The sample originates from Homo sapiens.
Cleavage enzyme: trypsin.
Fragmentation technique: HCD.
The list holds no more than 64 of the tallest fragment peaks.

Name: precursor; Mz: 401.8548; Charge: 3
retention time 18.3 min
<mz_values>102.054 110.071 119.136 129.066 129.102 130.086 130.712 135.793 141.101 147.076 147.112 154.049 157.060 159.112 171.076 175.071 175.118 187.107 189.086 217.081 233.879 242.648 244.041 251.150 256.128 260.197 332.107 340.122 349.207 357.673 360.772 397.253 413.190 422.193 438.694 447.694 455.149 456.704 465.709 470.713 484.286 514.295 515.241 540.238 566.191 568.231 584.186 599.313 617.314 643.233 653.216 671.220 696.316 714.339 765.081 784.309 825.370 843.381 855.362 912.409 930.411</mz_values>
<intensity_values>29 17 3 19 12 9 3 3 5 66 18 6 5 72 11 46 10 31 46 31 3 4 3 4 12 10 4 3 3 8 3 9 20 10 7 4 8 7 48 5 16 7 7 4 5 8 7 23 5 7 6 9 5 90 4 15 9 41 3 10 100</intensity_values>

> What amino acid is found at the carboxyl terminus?
K (lysine).

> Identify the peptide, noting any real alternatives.
SSVSEDDSHLK (high)

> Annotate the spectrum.
- 930.411: y8
- 714.339: y6
- 159.112: int SV-28
- 147.076: a2
- 465.709: y8(2+)
- 175.071: b2
- 189.086: int SE-28
- 843.381: y7
- 217.081: int SE
- 187.107: int SV
- 102.054: immonium E
- 599.313: y5
- 413.190: y7-18(2+)
- 147.112: y1
- 110.071: immonium H
- 484.286: y4
- 129.102: y1-18
- 256.128: b3-18
- 422.193: y7(2+)
- 260.197: y2
- 912.409: y8-18
- 825.370: y7-18
- 130.086: y1-17
- 397.253: y3
- 455.149: int DDSH
- 357.673: y6(2+)
- 456.704: y8-18(2+)
- 515.241: y9(2+)
- 157.060: b2-18
- 332.107: int SED
- 251.150: int HL
- 242.648: y4(2+)
- 340.122: int DSH